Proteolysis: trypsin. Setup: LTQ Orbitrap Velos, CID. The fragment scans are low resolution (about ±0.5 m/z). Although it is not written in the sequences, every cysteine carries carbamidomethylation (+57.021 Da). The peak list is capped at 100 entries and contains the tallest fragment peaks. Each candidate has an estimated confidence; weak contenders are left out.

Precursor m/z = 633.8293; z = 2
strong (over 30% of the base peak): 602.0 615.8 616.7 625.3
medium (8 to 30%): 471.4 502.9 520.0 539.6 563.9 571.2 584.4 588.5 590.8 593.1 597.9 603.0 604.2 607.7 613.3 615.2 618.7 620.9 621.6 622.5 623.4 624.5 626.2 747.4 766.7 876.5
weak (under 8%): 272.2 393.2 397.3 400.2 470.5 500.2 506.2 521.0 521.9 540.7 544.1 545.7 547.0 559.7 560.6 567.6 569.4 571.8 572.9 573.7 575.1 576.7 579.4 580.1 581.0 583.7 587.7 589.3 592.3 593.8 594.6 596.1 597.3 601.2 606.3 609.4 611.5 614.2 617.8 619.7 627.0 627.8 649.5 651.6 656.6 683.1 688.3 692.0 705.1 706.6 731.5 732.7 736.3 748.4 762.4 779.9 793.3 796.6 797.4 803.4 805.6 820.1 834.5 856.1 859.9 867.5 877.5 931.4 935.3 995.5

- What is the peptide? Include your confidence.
  M[Oxidation]DKEYLAKPR - 0.99

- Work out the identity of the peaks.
  - y2+, 272.2
- y3+, 400.2
- y4+, 471.4
- y8++, 502.9
- y5+, 584.4
- prec-H2O++, 625.3
- y6+, 747.4
- y6+ isotope, 748.4
- b7+, 867.5
- y7+, 876.5
- y7+ isotope, 877.5
- b8+, 995.5

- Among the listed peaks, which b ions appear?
  b7 and b8.

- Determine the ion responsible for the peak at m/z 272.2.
  The signal at m/z 272.2 is annotated y2+: the last 2 residues (PR), charge 1+.